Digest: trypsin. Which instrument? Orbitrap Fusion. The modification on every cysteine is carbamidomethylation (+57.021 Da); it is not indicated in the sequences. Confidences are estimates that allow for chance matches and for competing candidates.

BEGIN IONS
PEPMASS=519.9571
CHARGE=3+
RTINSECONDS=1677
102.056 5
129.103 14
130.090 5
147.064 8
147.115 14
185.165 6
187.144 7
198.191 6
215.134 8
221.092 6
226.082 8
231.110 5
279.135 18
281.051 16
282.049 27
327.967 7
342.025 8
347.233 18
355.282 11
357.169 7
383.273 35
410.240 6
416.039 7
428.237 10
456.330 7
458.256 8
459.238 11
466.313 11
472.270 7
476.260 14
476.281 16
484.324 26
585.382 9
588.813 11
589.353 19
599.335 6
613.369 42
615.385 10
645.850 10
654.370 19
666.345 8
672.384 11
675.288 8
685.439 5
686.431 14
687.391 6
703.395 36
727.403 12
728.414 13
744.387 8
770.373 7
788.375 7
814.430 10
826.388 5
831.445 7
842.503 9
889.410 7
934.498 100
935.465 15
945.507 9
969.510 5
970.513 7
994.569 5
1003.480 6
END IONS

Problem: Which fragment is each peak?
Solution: imm. E 102.056, y1-H2O 129.103, y1 147.115, y3 347.233, a3 355.282, b3 383.273, b7^2+ 428.237, a4 456.330, y4-H2O 458.256, y4-NH3 459.238, b4-H2O 466.313, b8-H2O^2+ 476.260, b4 484.324, y5 589.353, b5 613.369, y6 703.395, b6 727.403, y7-NH3 814.430, y7 831.445, y8 945.507, b8 969.510

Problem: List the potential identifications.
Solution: RLLTENQNLETVK
Probability: 99%

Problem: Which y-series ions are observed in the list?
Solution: y1, y3, y5, y6, y7 and y8.